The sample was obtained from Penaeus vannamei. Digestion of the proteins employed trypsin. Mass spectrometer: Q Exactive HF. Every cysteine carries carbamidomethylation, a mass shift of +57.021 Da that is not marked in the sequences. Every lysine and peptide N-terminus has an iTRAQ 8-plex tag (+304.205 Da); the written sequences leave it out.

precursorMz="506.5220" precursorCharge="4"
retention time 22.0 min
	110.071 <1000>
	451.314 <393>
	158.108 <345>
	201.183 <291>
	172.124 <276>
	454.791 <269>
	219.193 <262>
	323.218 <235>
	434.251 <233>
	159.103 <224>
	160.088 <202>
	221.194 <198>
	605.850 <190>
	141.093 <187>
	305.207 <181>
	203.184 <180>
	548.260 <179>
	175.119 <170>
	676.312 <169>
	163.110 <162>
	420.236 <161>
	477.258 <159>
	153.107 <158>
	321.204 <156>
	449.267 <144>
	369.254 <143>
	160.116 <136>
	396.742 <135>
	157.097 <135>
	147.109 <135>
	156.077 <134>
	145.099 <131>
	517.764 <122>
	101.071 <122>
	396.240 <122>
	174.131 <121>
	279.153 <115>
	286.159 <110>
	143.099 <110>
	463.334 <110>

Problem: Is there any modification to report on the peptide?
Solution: No reportable modification.

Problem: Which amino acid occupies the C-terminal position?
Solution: It is arginine (R).

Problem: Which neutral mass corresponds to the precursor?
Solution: 2022.059 Da, from (m/z − 1.00728) × 4.

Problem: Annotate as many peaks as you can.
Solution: immonium Q (101.071) | immonium H (110.071) | y1 (175.119) | tag ion (305.207) | b1²⁺ (369.254) | b2²⁺ (449.267) | y4 (548.260) | b5²⁺ (605.850) | y5 (676.312)

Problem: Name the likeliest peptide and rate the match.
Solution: {"KCIAEHQVCNR": "secure"}